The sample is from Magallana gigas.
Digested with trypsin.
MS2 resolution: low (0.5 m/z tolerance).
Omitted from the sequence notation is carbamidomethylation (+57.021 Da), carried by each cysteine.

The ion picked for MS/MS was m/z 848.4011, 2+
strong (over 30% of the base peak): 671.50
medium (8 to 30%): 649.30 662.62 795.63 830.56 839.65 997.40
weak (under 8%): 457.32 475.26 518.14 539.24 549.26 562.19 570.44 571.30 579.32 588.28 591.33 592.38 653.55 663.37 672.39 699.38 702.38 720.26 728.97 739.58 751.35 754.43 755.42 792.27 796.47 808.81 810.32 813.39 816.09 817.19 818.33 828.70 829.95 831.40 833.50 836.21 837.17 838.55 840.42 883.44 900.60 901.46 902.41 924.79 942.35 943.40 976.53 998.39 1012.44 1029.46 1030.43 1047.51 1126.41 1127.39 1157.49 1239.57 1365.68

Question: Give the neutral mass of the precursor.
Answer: Take the m/z, subtract 1.00728, multiply what remains by 2, and you get 1694.788 Da.

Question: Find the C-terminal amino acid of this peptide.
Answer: The residue is arginine (R).

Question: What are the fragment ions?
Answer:
* 475.26 = y4
* 562.19 = y5
* 649.30 = y6
* 720.26 = y7
* 883.44 = y8
* 997.40 = y9
* 1126.41 = y10
* 1239.57 = y11
* 570.44 = b5
* 699.38 = b6
* 813.39 = b7
* 1047.51 = b9
* 1029.46 = b9-H2O
* 839.65 = prec-H2O^2
* 998.39 = y9 isotope
* 1127.39 = y10 isotope

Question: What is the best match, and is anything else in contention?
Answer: LSQQIENYASSGENR (near certain)

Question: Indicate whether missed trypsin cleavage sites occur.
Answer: Missed sites: 0.